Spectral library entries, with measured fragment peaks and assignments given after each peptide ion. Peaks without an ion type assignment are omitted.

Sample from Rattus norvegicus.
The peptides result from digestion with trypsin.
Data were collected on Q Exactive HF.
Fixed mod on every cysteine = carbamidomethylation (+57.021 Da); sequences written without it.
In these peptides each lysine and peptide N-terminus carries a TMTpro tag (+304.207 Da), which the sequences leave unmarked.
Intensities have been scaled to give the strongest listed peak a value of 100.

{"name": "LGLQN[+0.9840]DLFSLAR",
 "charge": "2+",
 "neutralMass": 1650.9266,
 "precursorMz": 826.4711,
 "moz": [120.081, 158.092, 175.119, 229.130, 246.156, 305.214, 359.240, 390.304, 418.299, 446.272, 475.320, 560.409, 588.404, 593.341, 706.425, 716.463, 804.430, 821.452, 831.490, 918.467, 919.465, 936.478, 937.482, 946.516, 1047.516, 1059.600, 1064.538, 1177.619, 1206.671, 1217.624, 1234.643, 1275.691, 1293.702],
 "RelativeIntensity": [12, 3, 20, 4, 3, 12, 2, 9, 20, 4, 9, 4, 12, 3, 60, 12, 4, 100, 15, 4, 5, 15, 18, 22, 4, 9, 9, 4, 3, 2, 30, 4, 3],
 "annotation": ["immonium F", "y1-NH3", "y1", "y2-NH3", "y2", "cleaved tag", "y3", "a1", "b1", "y4", "b2", "a3", "b3", "y5", "y6", "b4", "y7-NH3", "y7", "b5", "y8-H2O", "y8-H2O iso1", "y8", "y8 iso1", "b6", "y9-NH3", "b7", "y9", "y10", "b8", "y11-NH3", "y11", "b9-H2O", "b9"]}
Match confidence: 99%